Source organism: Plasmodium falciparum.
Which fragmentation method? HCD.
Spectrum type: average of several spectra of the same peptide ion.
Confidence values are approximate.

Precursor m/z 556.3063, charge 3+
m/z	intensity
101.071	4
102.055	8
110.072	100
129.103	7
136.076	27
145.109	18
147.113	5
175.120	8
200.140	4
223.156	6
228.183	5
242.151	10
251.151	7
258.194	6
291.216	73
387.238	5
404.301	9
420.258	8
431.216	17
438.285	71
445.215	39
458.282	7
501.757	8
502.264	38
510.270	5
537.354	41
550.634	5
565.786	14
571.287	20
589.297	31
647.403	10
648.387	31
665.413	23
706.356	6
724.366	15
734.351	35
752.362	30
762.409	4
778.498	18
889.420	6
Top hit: [iTRAQ4plex]-LEDSYHLQVFK[iTRAQ4plex]
How sure: almost certain, 99%
Competing matches: none
Mods: an iTRAQ 4-plex tag on the N-terminus and an iTRAQ 4-plex tag on K11 | Calculated mass: 1665.8970 Da | Intensity explained: 90%
Peak identities:
101.071	4	Q immonium
102.055	8	E immonium
110.072	100	H immonium
129.103	7	unknown
136.076	27	Y immonium
145.109	18	whole tag
147.113	5	unknown
175.120	8	unknown
200.140	4	unknown
223.156	6	internal HL-28
228.183	5	unknown
242.151	10	internal LQ
251.151	7	internal HL
258.194	6	b_1
291.216	73	y_1
387.238	5	b_2
404.301	9	unknown
420.258	8	unknown
431.216	17	unknown
438.285	71	y_2
445.215	39	b_6^2
458.282	7	y_6^2
501.757	8	b_7^2
502.264	38	b_3
510.270	5	unknown
537.354	41	y_3
550.634	5	parent-17^3
565.786	14	b_8^2
571.287	20	b_4-18
589.297	31	b_4
647.403	10	y_4-18
648.387	31	y_4-17
665.413	23	y_4
706.356	6	unknown
724.366	15	a_5
734.351	35	b_5-18
752.362	30	b_5
762.409	4	unknown
778.498	18	y_5
889.420	6	b_6